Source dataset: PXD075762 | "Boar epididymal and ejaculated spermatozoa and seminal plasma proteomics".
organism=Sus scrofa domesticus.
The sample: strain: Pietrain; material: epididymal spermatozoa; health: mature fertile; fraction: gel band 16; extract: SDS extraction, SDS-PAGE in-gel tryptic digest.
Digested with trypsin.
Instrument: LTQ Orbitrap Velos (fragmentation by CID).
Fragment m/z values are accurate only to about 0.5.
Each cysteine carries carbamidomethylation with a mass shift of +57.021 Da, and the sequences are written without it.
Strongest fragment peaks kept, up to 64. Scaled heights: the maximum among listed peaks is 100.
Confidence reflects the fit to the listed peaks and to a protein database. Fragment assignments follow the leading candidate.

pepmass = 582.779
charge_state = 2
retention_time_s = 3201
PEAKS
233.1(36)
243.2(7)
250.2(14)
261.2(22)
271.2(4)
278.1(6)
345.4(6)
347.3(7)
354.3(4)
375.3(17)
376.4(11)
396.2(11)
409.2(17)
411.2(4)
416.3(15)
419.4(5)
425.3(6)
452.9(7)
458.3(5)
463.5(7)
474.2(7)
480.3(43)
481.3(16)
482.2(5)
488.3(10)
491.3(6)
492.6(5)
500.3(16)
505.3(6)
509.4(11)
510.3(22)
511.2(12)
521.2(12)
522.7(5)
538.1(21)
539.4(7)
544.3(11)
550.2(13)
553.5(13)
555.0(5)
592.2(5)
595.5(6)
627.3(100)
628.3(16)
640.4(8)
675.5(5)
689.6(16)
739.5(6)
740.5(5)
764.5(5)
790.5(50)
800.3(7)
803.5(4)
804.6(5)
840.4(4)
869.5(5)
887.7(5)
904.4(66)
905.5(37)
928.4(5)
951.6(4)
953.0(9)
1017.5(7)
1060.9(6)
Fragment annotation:
409.2: y3
480.3: y4
627.3: y5
790.5: y6
904.4: y7
452.9: y7(2+)
1017.5: y8
509.4: y8(2+)
261.2: b2
375.3: b3
500.3: y8-H2O(2+)
243.2: b2-H2O
739.5: b6-NH3
233.1: a2
347.3: a3
510.3: a4
481.3: y4 iso1
628.3: y5 iso1
905.5: y7 iso1
Best match: FLNYFASM(ox)R, very high
Intensity explained: 60%
Bonds covered: 6 of 8
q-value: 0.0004
Neutral mass: 1163.543 Da
Order not fixed by the main ion series: S7-R9